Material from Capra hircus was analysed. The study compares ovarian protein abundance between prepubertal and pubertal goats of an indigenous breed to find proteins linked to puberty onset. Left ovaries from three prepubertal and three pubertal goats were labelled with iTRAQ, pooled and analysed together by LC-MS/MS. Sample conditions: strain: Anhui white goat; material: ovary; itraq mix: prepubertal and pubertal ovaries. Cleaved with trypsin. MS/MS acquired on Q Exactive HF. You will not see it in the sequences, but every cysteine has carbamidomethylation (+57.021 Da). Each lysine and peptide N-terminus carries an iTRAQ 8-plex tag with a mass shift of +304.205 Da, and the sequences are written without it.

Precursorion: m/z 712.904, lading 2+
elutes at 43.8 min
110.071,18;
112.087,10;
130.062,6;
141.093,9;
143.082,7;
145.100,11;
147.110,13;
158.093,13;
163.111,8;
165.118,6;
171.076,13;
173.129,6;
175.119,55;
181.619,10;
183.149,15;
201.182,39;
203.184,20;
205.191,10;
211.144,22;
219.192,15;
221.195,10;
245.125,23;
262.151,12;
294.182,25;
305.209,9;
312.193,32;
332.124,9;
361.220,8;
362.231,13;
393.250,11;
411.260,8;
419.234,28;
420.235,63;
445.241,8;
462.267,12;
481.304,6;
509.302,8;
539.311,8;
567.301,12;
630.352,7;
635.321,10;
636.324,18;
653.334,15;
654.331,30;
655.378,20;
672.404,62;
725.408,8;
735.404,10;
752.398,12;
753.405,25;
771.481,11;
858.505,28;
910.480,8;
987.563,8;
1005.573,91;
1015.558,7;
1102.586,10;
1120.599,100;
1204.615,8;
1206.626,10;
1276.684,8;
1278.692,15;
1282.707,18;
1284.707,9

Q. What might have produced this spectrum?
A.
* DFSVPLTVSR, 0.99

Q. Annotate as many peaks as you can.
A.
y(1)	175.119
y(2)	262.151
y(3)	361.220
y(4)	462.267
y(6)	672.404
y(7)	771.481
y(8)	858.505
y(9)	1005.573
b(1)	420.235
b(2)	567.301
b(4)	753.405
y(1)-NH3	158.093
y(2)-NH3	245.125
y(4)-NH3	445.241
y(6)-NH3	655.378
y(9)-H2O	987.563
b(3)-H2O	636.324
b(4)-H2O	735.404
a(2)	539.311
a(4)	725.408
internal-PL-CO	183.149
internal-PL	211.144
internal-PLT-H2O	294.182
internal-PLT	312.193
internal-VPLT	411.260
R-NH3 immonium	112.087

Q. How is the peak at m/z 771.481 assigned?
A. m/z 771.481 corresponds to y(7), i.e. the last 7 residues (VPLTVSR), charge 1+.